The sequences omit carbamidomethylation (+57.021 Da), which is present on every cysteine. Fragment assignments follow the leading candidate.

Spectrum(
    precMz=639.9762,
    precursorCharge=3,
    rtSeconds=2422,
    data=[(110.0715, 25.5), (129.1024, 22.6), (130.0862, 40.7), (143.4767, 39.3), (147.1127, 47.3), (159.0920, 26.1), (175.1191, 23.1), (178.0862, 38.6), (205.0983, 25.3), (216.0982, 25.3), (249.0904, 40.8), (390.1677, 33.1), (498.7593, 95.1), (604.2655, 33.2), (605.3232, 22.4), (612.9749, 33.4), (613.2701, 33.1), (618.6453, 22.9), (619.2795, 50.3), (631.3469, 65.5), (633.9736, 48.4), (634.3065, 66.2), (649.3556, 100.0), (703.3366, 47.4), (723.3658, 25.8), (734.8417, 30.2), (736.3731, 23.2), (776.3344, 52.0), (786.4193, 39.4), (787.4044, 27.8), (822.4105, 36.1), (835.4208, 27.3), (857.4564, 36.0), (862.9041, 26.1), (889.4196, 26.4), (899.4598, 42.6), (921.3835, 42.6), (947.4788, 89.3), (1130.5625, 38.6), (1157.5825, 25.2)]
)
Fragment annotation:
y_1+: 147.1127
y_5+: 649.3556
y_6+: 786.4193
y_7+: 857.4564
y_9+: 1130.5625
y_14++: 822.4105
y_1-H2O+: 129.1024
y_1-NH3+: 130.0862
y_5-H2O+: 631.3469
prec-H2O+++: 633.9736
prec-NH3+++: 634.3065
internal-PEY: 390.1677
Imm-H: 110.0715
Imm-W: 159.0920
Matches:
1. [+42.0106]-MTAQSQVSWAHPEYIK: unlikely

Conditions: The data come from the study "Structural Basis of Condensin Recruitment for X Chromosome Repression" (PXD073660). Biological source: Caenorhabditis elegans. Recombinant proteins cross-linked with 0.5 mM BS3, cross-linked bands excised from SDS-PAGE, in-gel trypsin digest; Vanquish Neo with 50 cm µPAC Neo column, 60 min gradient; Orbitrap Ascend DDA, stepped HCD. Sample conditions: treatment: BS3 cross-linking; dose: 0.5 mM BS3; extract: in-gel trypsin digest of cross-linked bands. The enzyme used for digestion was trypsin. The measurements were made on Orbitrap Ascend.